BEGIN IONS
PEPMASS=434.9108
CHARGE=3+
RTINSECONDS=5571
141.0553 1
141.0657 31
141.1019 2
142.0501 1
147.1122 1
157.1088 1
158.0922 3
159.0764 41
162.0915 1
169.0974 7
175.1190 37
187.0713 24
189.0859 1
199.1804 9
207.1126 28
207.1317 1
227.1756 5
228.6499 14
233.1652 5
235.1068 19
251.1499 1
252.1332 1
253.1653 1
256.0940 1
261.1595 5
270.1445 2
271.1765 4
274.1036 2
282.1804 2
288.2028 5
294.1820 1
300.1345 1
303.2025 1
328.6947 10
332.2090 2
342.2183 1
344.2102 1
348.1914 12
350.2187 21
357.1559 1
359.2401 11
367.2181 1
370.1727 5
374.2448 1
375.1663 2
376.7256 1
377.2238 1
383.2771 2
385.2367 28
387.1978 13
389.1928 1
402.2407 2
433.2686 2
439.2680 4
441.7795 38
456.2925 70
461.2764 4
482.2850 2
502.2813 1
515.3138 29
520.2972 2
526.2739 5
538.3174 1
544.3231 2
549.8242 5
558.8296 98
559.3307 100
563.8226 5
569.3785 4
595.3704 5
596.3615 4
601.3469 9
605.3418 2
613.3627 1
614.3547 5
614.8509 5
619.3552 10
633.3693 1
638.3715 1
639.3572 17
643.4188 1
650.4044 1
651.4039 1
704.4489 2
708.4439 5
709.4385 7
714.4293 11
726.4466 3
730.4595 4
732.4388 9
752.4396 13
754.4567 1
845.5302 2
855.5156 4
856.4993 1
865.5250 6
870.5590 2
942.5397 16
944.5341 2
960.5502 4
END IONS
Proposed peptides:
1. GESFLLLRPDR (confidence 0.99)
Modified residues: none
Monoisotopic mass: 1301.7092 Da
Error: +1.1 ppm
Backbone bonds with an ion: 7 of 10
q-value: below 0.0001
Precursor neutral mass: 1301.711 Da
Stretches of unproven order: G1-E2, L7-R8, P9-D10
Peaks accounted for: 157.1088 is y1-H2O, 158.0922 is y1-NH3, 159.0764 is a2, 175.1190 is y1, 187.0713 is b2, 199.1804 is internal-LL-CO, 207.1126 is internal-SF-CO, 227.1756 is internal-LL, 233.1652 is internal-FL-CO, 235.1068 is internal-SF, 256.0940 is b3-H2O, 261.1595 is internal-FL, 274.1036 is b3, 328.6947 is y5++, 348.1914 is internal-SFL, 370.1727 is y3-NH3, 374.2448 is internal-FLL, 376.7256 is y6-NH3++, 383.2771 is internal-LLR, 385.2367 is y6++, 387.1978 is y3, 433.2686 is y7-NH3++, 441.7795 is y7++, 461.2764 is internal-SFLL, 515.3138 is y8++, 526.2739 is y4-NH3, 549.8242 is y9-H2O++, 558.8296 is y9++, 559.3307 is y9++ M+1, 638.3715 is y5-H2O, 639.3572 is y5-NH3, 752.4396 is y6-NH3, 865.5250 is y7-NH3

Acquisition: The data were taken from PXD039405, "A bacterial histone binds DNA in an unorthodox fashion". The study tests whether the histone-fold protein Bd0055 is an abundant chromatin component in the predatory bacterium Bdellovibrio bacteriovorus. Label-free proteomics was done on whole cell extracts of attack-phase cells and on sucrose-gradient fractions (soluble top fraction versus nucleoid fraction) to measure protein abundance and nucleoid enrichment. This deposit holds whole cell extract runs and top-fraction runs, each in duplicate. The sample: organism: Bdellovibrio bacteriovorus; material: cells; extract: whole cell extract; method: Q Exactive, HCD, 120 min gradient. The sample was digested using trypsin. Ions fragmented via HCD.